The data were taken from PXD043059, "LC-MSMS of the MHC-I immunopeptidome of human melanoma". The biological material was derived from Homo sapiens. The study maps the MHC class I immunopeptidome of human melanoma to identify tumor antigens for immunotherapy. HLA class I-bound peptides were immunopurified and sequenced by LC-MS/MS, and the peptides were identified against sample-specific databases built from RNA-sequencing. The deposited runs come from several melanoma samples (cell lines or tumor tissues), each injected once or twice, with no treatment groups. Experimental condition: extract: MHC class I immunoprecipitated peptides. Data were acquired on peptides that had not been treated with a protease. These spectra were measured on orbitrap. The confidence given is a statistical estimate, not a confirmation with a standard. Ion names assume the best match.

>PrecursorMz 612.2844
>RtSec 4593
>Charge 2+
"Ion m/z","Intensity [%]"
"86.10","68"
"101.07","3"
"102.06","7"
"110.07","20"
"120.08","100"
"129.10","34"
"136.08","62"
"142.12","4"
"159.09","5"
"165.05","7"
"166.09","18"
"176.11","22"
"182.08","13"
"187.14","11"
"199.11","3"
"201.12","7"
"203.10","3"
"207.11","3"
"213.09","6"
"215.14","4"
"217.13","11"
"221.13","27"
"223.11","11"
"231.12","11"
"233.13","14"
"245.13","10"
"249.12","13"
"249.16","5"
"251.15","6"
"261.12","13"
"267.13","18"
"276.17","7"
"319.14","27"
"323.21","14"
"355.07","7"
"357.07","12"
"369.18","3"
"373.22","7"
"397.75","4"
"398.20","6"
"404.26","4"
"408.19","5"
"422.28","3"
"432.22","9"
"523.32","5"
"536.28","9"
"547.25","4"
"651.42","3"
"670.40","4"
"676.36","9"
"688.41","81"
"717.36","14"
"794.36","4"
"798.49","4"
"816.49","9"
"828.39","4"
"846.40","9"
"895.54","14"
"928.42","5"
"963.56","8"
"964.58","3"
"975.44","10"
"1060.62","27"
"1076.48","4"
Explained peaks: y1 +Y 182.08, y2 +H 319.14, y3 +L 432.22, y4 +D 547.25, y6 +GL 717.36, y7 +E 846.40, y8 +E 975.44, y9 +T 1076.48, b2 +FT 249.12, y7-H2O 828.39, b2-H2O 231.12, a2 221.13, int LH 251.15, imm L/I 86.10, imm E 102.06, imm H 110.07, imm F 120.08, imm Y 136.08
Candidates, best first:
1. FTEEGLDLHY	almost certain, 99%
Mods: none
Formula: C56H78N12O19
Monoisotopic mass: 1222.5506 Da
Mass error: +3.0 ppm
Share of listed intensity explained: 47%
Bond coverage: 8 of 9
From protein: Centrosomal protein of 104 kDa (CEP104, O60308)
Protein positions: 764-773
Protein's organism: Homo sapiens
Observed mass: 1222.554 Da
Order not fixed by the main ion series: G5-L6
Likely co-fragmented peptide: YPFKPPKVTF, 2+, precursor 612.35. Ions: y1 166.09, b2 261.12, y2 267.13, b3 408.19, b4 536.28, y6 688.41, y7 816.49, y8 963.56, y9 1060.62